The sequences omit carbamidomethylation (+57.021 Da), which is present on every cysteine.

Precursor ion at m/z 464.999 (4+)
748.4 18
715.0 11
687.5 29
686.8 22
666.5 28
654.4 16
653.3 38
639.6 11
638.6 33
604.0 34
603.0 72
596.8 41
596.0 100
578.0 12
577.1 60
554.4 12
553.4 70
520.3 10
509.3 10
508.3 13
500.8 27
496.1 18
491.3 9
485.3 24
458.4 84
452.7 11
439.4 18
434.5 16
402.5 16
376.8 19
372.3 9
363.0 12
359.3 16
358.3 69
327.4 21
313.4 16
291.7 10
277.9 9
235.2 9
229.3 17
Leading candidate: AGDKLPAVDLFEKDPGGK
Confidence in the match: 0.99
Modified residues: none
Elemental formula: C83H133N21O27
Calculated monoisotopic mass: 1855.9680 Da
Intensity explained: 68%
Cleavages seen: 10 of 17
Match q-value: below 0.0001
Protein match: Peroxiredoxin-5 (CGI_10027917, K1R7F8)
Residues whose order the peaks leave open: D3-K4, F11-D14, P15-K18
Assignments:
596.0 → y(17)³⁺
458.4 → y(13)³⁺
603.0 → y(11)²⁺
553.4 → y(10)²⁺
358.3 → y(4)
577.1 → y(16)³⁺
653.3 → b(7)
638.6 → y(12)²⁺
485.3 → b(5)
686.8 → y(13)²⁺
327.4 → b(7)²⁺
376.8 → b(8)²⁺
496.1 → y(9)²⁺ or y(14)³⁺
439.4 → y(8)²⁺
434.5 → b(9)²⁺
654.4 → b(7) 13C
359.3 → y(4) 13C
402.5 → y(11)³⁺
291.7 → b(6)²⁺
372.3 → b(4)

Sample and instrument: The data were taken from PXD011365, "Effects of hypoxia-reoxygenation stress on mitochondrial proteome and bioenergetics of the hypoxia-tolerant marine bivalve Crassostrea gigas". Organism of origin: Magallana gigas. Conditions of this sample: material: gill mitochondria; extract: phosphoprotein-enriched mitochondrial proteins. The digesting enzyme was trypsin. Fragment m/z values are accurate only to about 0.5.